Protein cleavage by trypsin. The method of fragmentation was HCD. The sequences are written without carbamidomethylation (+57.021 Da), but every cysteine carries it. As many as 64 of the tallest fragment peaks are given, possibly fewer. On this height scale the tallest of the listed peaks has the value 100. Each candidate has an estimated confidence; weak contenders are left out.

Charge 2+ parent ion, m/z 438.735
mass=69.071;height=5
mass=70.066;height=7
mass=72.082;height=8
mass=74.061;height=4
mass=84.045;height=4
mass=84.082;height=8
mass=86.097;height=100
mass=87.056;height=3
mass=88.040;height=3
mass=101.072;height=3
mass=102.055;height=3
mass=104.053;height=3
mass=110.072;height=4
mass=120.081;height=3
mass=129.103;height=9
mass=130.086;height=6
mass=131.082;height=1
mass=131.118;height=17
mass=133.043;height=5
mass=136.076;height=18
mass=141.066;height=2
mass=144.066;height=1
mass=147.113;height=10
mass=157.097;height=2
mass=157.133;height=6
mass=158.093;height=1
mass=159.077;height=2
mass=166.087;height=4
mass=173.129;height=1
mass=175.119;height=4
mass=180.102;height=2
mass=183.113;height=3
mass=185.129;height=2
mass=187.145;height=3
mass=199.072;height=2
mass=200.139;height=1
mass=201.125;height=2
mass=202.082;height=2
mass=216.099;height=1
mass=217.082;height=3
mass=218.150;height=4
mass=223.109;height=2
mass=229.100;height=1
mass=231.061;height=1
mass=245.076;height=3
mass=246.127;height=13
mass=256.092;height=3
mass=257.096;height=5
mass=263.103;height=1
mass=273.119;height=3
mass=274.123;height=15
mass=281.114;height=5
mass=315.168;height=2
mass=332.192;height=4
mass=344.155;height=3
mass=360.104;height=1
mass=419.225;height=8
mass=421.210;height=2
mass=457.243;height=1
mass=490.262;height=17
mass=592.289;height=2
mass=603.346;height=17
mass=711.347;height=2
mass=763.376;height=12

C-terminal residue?
Residue: lysine (K).

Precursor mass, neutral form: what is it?
Result 875.455 Da; calc: (m/z − 1.00728) × 2.

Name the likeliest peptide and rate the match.
1. ICIASNAK 99%

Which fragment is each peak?
imm(K-NH3): 84.082
imm(L/I): 86.097
imm(N): 87.056
y(1)-H2O: 129.103
y(1)-NH3: 130.086
AS-CO internal: 131.082
imm(C(cam)): 133.043
AS-H2O internal: 141.066
y(1): 147.113
IA-CO internal: 157.133
AS internal: 159.077
IA internal: 185.129
y(2)-H2O: 200.139
y(2)-NH3: 201.125
SN internal: 202.082
y(2): 218.150
a(2): 246.127
ASN internal: 273.119
b(2): 274.123
y(3)-NH3: 315.168
y(3): 332.192
ASNA internal: 344.155
y(4): 419.225
y(5): 490.262
y(6): 603.346
y(7): 763.376

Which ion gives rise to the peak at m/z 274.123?
m/z 274.123 = b(2); the first 2 residues (IC), charge 1+.

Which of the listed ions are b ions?
b2.